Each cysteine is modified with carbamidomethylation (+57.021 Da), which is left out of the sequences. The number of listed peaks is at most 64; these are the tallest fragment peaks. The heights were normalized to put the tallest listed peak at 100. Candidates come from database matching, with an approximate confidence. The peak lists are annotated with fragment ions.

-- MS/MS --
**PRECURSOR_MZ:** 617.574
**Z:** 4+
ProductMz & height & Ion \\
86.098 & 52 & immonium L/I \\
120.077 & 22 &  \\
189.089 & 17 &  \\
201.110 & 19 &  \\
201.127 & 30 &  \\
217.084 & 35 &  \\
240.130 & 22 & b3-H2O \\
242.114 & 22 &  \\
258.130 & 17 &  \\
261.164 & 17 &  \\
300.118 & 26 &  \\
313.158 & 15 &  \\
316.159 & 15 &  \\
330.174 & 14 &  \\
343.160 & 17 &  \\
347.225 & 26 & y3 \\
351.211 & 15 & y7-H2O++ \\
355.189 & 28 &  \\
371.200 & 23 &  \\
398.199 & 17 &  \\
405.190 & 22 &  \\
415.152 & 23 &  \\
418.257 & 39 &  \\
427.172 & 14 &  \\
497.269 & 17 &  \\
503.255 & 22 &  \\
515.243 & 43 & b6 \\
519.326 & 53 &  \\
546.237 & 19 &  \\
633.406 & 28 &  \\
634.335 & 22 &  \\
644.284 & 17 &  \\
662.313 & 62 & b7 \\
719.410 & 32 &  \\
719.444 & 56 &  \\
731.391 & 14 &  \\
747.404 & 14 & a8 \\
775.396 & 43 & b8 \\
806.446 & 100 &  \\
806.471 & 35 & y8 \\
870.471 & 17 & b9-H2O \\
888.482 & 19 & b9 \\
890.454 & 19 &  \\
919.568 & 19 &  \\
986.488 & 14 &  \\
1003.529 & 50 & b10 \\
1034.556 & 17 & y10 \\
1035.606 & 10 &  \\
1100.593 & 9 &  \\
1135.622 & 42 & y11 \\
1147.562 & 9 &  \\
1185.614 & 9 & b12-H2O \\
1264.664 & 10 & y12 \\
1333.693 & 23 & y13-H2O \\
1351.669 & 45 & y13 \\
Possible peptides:
  LGSAADFLLDISETDLSSLTASIK, probability 90%
Modified residues: none
Calculated monoisotopic mass: 2466.2741 Da
Matched intensity: 38%
Cleavages seen: 11 of 23
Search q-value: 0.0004
Protein match: Filamin-B (FLNB, O75369)
Residues whose order the peaks leave open: L1-D6, D15-L16, S17-A21, S22-K24

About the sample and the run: Origin (species): Homo sapiens. The digesting enzyme was trypsin. The mass spectrometer used for acquisition was TripleTOF 5600.